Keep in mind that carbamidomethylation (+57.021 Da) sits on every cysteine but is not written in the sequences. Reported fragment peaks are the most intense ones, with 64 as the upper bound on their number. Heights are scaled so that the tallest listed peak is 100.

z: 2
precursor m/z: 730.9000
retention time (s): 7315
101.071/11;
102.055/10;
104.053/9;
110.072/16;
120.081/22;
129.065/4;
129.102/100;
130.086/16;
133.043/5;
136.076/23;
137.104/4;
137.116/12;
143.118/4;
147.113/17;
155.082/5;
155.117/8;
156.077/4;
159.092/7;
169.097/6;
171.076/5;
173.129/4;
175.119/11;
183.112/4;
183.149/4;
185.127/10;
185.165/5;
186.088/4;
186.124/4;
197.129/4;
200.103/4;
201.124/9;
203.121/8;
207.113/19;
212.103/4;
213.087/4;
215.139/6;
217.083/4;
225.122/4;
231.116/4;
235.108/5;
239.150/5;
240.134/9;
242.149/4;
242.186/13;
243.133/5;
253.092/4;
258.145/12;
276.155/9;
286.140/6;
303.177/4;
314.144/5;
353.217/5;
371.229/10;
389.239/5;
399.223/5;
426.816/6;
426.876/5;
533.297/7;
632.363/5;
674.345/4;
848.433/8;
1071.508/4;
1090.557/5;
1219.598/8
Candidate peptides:
* LKELESQ(deam)VSGLEK - 0.99
Modified residues: deamidation on Q7
Elemental formula: C63H109N15O24
Monoisotopic mass: 1459.7770 Da
Bonds covered: 9 of 12
Observed mass: 1459.785 Da
Order not fixed by the main ion series: L4-E5, S6-Q7, S9-G10
Identified fragments:
- imm E, 102.055
- y1-H2O, 129.102
- y1-NH3, 130.086
- y1, 147.113
- b2, 242.186
- y2-H2O, 258.145
- y2, 276.155
- b3-H2O, 353.217
- b3, 371.229
- y3, 389.239
- y5, 533.297
- y6, 632.363
- y12++, 674.345
- y8, 848.433
- y10, 1090.557
- y11, 1219.598

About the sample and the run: The sample material stems from Homo sapiens. Recorded for this sample: material: eutopic endometrial stromal cells; method: SILAC spike-in standard, Q Exactive LC-MS/MS. Proteolysis: trypsin. Ions fragmented via HCD.